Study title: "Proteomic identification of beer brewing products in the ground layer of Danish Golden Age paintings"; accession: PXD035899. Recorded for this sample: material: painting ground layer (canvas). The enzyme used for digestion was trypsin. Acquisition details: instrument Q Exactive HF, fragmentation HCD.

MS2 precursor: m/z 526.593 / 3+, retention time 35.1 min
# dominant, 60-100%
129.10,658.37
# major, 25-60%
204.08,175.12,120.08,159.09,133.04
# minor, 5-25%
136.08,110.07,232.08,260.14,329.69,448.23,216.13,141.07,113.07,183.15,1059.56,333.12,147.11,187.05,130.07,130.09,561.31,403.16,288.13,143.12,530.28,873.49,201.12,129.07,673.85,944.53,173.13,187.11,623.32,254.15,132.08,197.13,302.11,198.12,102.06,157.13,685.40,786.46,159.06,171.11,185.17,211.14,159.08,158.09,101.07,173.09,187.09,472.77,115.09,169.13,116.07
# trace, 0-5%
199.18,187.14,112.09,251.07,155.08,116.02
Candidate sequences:
1) C(+57.02)ATWDASKPLSWR | high, 99%
Modifications: carbamidomethylation on C1 | Share of listed intensity explained: 58% | Specificity: one end was not made by the enzyme
Assignments: 658.37 y5 | 204.08 a2 | 175.12 y1 | 159.09 imm W | 133.04 a1 | 232.08 b2 | 260.14 internal-TW-CO | 329.69 y5²⁺ | 448.23 y3 | 216.13 internal-SK | 141.07 internal-AS-H2O | 183.15 internal-PL-CO | 1059.56 y9 | 333.12 b3 | 561.31 y4 | 403.16 internal-TWD | 288.13 internal-TW | 530.28 y9²⁺ | 873.49 y7 | 201.12 internal-LS | 673.85 y11²⁺ | 944.53 y8 | 173.13 internal-LS-CO | 623.32 y10²⁺ | 302.11 internal-WD | 198.12 internal-SK-H2O | 786.46 y6 | 211.14 internal-PL | 159.08 internal-AS | 158.09 y1-NH3 | 173.09 internal-AT | 472.77 y8²⁺ | 112.09 imm R-NH3 | 155.08 internal-AT-H2O